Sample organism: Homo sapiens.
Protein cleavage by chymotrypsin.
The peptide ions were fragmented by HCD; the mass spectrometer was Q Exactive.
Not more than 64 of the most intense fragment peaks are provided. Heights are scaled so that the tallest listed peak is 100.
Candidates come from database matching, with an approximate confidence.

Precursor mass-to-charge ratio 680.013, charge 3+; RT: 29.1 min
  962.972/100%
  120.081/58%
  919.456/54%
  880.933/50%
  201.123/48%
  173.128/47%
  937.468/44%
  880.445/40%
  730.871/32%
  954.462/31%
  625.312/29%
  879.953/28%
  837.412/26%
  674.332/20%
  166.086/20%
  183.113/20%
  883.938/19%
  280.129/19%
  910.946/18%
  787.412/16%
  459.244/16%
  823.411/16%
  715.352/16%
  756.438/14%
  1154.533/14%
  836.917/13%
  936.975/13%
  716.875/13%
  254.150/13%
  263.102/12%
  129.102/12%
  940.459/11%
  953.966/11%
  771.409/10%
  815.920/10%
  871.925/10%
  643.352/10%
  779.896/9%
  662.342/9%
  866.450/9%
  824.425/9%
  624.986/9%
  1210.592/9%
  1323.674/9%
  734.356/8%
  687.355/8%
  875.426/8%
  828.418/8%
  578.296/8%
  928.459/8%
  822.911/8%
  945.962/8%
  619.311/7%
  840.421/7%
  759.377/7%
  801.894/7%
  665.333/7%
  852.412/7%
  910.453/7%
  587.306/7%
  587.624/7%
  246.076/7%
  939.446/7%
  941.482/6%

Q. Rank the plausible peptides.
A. ISASGRAIQGGTSHHLGQNF
Certainty: high
Close rivals: none found

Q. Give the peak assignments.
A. 166.086 y1 | 280.129 y2 | 578.296 y5 | 715.352 y6 | 852.412 y7 | 939.446 y8 | 1154.533 y11 | 840.421 y16++ | 883.938 y17++ | 919.456 y18++ | 962.972 y19++ | 201.123 b2 | 643.352 b7 | 756.438 b8 | 1323.674 b14 | 662.342 b14++ | 730.871 b15++ | 787.412 b16++ | 815.920 b17++ | 879.953 b18++ | 936.975 b19++ | 263.102 y2-NH3 | 875.426 y17-NH3++ | 910.453 y18-H2O++ | 910.946 y18-NH3++ | 953.966 y19-H2O++ | 954.462 y19-NH3++ | 183.113 b2-H2O | 254.150 b3-H2O | 928.459 b19-NH3++ | 173.128 a2 | 674.332 prec-NH3+++ | 120.081 imm F

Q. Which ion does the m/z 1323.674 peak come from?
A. Identity of m/z 1323.674: b14 - the first 14 residues (ISASGRAIQGGTSH), charge 1+.

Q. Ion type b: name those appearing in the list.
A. b2, b7, b8, b14, b15, b16, b17, b18 and b19.

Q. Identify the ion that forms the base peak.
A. At m/z 962.972: y19++, corresponding to the last 19 residues (SASGRAIQGGTSHHLGQNF), charge 2+.

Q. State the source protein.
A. Bifunctional glutamate/proline--tRNA ligase (EPRS1, P07814), residues 1229 to 1248.